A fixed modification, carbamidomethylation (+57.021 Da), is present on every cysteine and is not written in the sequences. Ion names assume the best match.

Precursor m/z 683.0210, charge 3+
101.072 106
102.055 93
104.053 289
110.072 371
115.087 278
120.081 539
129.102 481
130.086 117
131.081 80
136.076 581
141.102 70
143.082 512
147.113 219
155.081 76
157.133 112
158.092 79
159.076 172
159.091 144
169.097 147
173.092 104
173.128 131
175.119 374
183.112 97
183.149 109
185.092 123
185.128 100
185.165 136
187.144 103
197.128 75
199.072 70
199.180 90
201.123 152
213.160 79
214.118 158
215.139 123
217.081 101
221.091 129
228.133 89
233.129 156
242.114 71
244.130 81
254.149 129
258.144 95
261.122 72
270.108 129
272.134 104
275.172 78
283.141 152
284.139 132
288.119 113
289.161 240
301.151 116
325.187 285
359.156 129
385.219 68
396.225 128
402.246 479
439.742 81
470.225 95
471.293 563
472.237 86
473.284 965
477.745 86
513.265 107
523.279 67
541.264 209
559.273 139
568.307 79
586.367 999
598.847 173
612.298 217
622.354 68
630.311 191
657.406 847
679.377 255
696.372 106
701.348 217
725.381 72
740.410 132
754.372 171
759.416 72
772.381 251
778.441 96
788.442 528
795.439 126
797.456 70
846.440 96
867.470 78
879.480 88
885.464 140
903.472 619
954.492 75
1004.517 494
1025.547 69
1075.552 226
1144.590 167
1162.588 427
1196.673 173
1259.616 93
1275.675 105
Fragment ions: 104.053 [imm(M)], 115.087 [a(2)], 131.081 [internal AS-CO], 143.082 [b(2)], 155.081 [internal TA-H2O], 157.133 [internal AL-CO], 158.092 [y(1)-NH3], 159.076 [internal AS], 173.092 [internal TA], 173.128 [internal SL-CO], 175.119 [y(1)], 183.112 [internal SL-H2O], 185.128 [internal AL], 199.072 [internal DT-H2O], 201.123 [internal SL], 214.118 [b(3)], 217.081 [internal DT], 228.133 [internal LN], 244.130 [internal TAA], 270.108 [internal DTA-H2O], 272.134 [y(2)-NH3], 283.141 [b(4)-H2O], 288.119 [internal DTA], 289.161 [y(2)], 301.151 [b(4)], 359.156 [internal DTAA], 385.219 [y(3)-NH3], 396.225 [b(5)-H2O], 402.246 [y(3)], 473.284 [y(4)], 586.367 [y(5)], 612.298 [b(7)-H2O], 630.311 [b(7)], 657.406 [y(6)], 701.348 [b(8)], 754.372 [b(9)-H2O], 772.381 [b(9)], 788.442 [y(7)], 885.464 [b(10)], 903.472 [y(8)], 954.492 [b(11)-H2O], 1004.517 [y(9)], 1075.552 [y(10)], 1144.590 [b(13)], 1162.588 [y(11)], 1259.616 [b(14)], 1275.675 [y(12)]
Peptide: AAASLDTAALSATDMALALNR
Confidence in the match: very strong
Mods: none; Precursor error: -0.2 ppm; Matched intensity: 59%; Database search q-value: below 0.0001; Protein match: Ryanodine receptor 2 (Ryr2, E9Q401); Location: 2497-2517; Organism: Mus musculus

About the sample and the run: The sample under study is from Mus musculus. Cleavage enzyme: trypsin.